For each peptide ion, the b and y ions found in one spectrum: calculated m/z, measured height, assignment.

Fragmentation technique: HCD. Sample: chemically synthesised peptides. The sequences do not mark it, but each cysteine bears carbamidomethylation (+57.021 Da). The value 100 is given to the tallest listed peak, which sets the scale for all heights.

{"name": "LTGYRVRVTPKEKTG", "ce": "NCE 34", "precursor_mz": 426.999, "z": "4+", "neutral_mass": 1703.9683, "mz_values": [177.087, 215.139, 272.160, 287.168, 305.182, 330.190, 349.542, 423.751, 424.591, 430.248, 434.225, 435.224, 467.605, 473.285, 478.612, 497.619, 510.303, 523.809, 531.302, 557.833, 562.320, 572.335, 591.325, 636.383, 659.372, 700.904, 717.415], "intensity_values": [24, 3, 1, 1, 6, 2, 1, 2, 1, 1, 4, 1, 1, 13, 2, 28, 4, 4, 100, 5, 2, 3, 1, 4, 3, 2, 1], "label": ["y2", "b2", "b3", "y8³⁺", "y3", "y6²⁺", "b9³⁺", "b7²⁺", "b11³⁺", "y8²⁺", "y4", "b4", "b12³⁺", "b8²⁺", "y12³⁺", "y13³⁺", "b13³⁺", "b9²⁺", "y14³⁺", "y10²⁺", "y5", "b10²⁺", "b5", "b11²⁺", "y6", "b12²⁺", "y12²⁺"]}

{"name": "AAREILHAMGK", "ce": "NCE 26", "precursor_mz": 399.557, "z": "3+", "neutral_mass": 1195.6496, "mz_values": [143.081, 147.113, 204.134, 214.616, 271.158, 272.139, 299.183, 327.700, 328.681, 335.175, 385.223, 396.230, 406.212, 428.225, 431.748, 497.269, 525.779, 527.795, 541.309, 543.271, 563.313, 654.393, 656.355, 791.452, 862.489], "intensity_values": [1, 14, 26, 1, 5, 54, 1, 1, 6, 22, 2, 99, 69, 12, 68, 18, 42, 3, 56, 42, 3, 100, 6, 6, 1], "label": ["b2", "y1", "y2", "b4²⁺", "b5²⁺", "y5²⁺", "b3", "b6²⁺", "y6²⁺", "y3", "y7²⁺", "b7²⁺", "y4", "b4", "b8²⁺", "b9²⁺", "b10²⁺", "y9²⁺", "b5", "y5", "y10²⁺", "b6", "y6", "b7", "b8"]}

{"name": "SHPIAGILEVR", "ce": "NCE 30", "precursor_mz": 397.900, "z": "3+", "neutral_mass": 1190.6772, "mz_values": [175.119, 225.098, 258.661, 274.187, 322.151, 403.230, 435.235, 506.272, 516.314, 563.294, 629.398, 676.378, 686.420], "intensity_values": [42, 40, 10, 44, 8, 82, 10, 6, 100, 61, 2, 21, 5], "label": ["y1", "b2", "y4²⁺", "y2", "b3", "y3", "b4", "b5", "y4", "b6", "y5", "b7", "y6"]}

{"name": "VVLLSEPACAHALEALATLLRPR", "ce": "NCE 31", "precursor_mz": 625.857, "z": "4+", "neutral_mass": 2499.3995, "mz_values": [199.144, 312.228, 425.312, 588.330, 620.681, 663.695, 692.705, 730.400, 730.938, 766.457, 768.095, 846.472, 881.991, 930.517, 1038.555], "intensity_values": [36, 17, 5, 4, 100, 6, 35, 24, 7, 10, 11, 11, 10, 62, 18], "label": ["b2", "b3", "b4", "y16³⁺", "y17³⁺", "y18³⁺", "y19³⁺", "y20³⁺", "y13²⁺", "y14²⁺", "y21³⁺", "y15²⁺", "y16²⁺", "y17²⁺", "y19²⁺"]}

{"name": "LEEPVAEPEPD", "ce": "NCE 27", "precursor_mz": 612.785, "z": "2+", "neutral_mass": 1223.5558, "mz_values": [134.045, 231.098, 243.134, 360.140, 372.177, 457.193, 469.229, 568.298, 586.235, 639.335, 657.273, 768.377, 853.394, 865.430, 994.473], "intensity_values": [4, 100, 6, 2, 5, 12, 2, 5, 5, 11, 1, 15, 3, 2, 9], "label": ["y1", "y2", "b2", "y3", "b3", "y4", "b4", "b5", "y5", "b6", "y6", "b7", "y8", "b8", "b9"]}

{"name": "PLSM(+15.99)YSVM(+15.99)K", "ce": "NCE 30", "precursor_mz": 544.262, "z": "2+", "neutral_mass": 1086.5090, "mz_values": [147.113, 211.144, 294.148, 298.176, 393.217, 439.193, 445.212, 480.249, 495.735, 608.275, 643.312, 695.307, 790.347, 794.375, 877.379, 941.411, 990.463], "intensity_values": [15, 53, 26, 12, 5, 3, 8, 23, 5, 8, 18, 7, 10, 10, 100, 5, 28], "label": ["y1", "b2", "y2", "b3", "y3", "y7²⁺", "b4", "y4", "y8²⁺", "b5", "y5", "b6", "y6", "b7", "y7", "b8", "y8"]}

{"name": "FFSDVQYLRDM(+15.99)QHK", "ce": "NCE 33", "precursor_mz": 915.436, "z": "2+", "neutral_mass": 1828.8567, "mz_values": [147.113, 284.172, 295.144, 382.176, 497.203, 559.266, 667.338, 768.367, 830.394, 842.383, 1106.541, 1271.605, 1418.641], "intensity_values": [49, 78, 81, 36, 100, 43, 70, 44, 39, 34, 40, 82, 42], "label": ["y1", "y2", "b2", "b3", "b4", "y4", "y10²⁺", "y12²⁺", "y6", "b13²⁺", "y8", "b10", "b11"]}

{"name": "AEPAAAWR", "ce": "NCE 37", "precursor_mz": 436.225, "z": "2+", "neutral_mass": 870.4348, "mz_values": [175.119, 201.087, 336.185, 361.198, 432.235, 503.272, 574.310, 671.362], "intensity_values": [22, 12, 13, 6, 14, 66, 100, 59], "label": ["y1", "b2", "y6²⁺", "y2", "y3", "y4", "y5", "y6"]}

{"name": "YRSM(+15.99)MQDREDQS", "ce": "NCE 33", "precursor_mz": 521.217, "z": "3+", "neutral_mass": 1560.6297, "mz_values": [106.050, 204.106, 234.108, 277.623, 320.172, 343.143, 407.204, 542.737, 554.239, 607.258, 634.279, 664.772, 685.280, 728.801, 749.306, 877.365, 928.365], "intensity_values": [25, 1, 2, 18, 6, 4, 10, 7, 50, 7, 2, 100, 14, 32, 8, 3, 2], "label": ["y1", "b3²⁺", "y2", "b4²⁺", "b2", "b5²⁺", "b3", "b8²⁺", "b4", "b9²⁺", "y5", "b10²⁺", "b5", "b11²⁺", "y6", "y7", "b7"]}

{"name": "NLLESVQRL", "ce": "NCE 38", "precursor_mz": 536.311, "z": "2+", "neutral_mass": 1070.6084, "mz_values": [132.102, 228.134, 288.203, 341.218, 366.206, 416.262, 470.261, 479.290, 515.330, 602.362, 731.405, 844.489, 957.573], "intensity_values": [7, 30, 5, 15, 2, 9, 1, 2, 8, 53, 100, 87, 2], "label": ["y1", "b2", "y2", "b3", "y6²⁺", "y3", "b4", "y8²⁺", "y4", "y5", "y6", "y7", "y8"]}

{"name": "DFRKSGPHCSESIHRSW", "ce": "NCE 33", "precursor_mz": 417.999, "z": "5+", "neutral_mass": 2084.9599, "mz_values": [205.097, 292.129, 293.148, 309.159, 317.669, 346.180, 349.690, 362.503, 387.842, 391.514, 393.206, 394.706, 419.204, 433.528, 434.528, 448.230, 457.728, 463.236, 463.539, 465.879, 484.886, 501.244, 513.897, 543.251, 581.259, 585.289, 586.767, 649.788, 651.288, 691.352, 694.804, 698.373, 785.405, 914.448, 1001.480, 1161.511], "intensity_values": [13, 11, 48, 11, 3, 8, 6, 4, 3, 5, 19, 6, 8, 6, 5, 51, 6, 39, 5, 11, 9, 20, 9, 10, 26, 100, 11, 7, 16, 5, 14, 11, 18, 6, 4, 2], "label": ["y1", "y2", "y4²⁺", "b8³⁺", "b5²⁺", "b6²⁺", "y5²⁺", "b9³⁺", "y9³⁺", "b10³⁺", "y6²⁺", "b7²⁺", "b3", "y10³⁺", "b11³⁺", "y3", "y7²⁺", "b8²⁺", "b12³⁺", "y11³⁺", "y12³⁺", "y8²⁺", "y13³⁺", "b9²⁺", "y9²⁺", "y4", "b10²⁺", "y10²⁺", "b11²⁺", "b6", "b12²⁺", "y5", "y6", "y7", "y8", "y9"]}

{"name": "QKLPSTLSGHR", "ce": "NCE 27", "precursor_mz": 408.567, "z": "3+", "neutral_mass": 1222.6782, "mz_values": [156.593, 175.119, 185.103, 228.619, 257.161, 277.668, 285.161, 312.178, 328.192, 335.685, 369.199, 370.245, 379.201, 384.734, 427.728, 456.231, 484.270, 525.291, 548.317, 554.330, 569.315, 655.377, 670.363, 757.395, 854.448], "intensity_values": [2, 10, 2, 12, 1, 1, 9, 3, 1, 2, 24, 4, 1, 1, 18, 100, 5, 4, 1, 1, 22, 6, 7, 5, 3], "label": ["y2²⁺", "y1", "y3²⁺", "y4²⁺", "b2", "b5²⁺", "y5²⁺", "y2", "b6²⁺", "y6²⁺", "y3", "b3", "y7²⁺", "b7²⁺", "y8²⁺", "y4", "y9²⁺", "b10²⁺", "y10²⁺", "b5", "y5", "b6", "y6", "y7", "y8"]}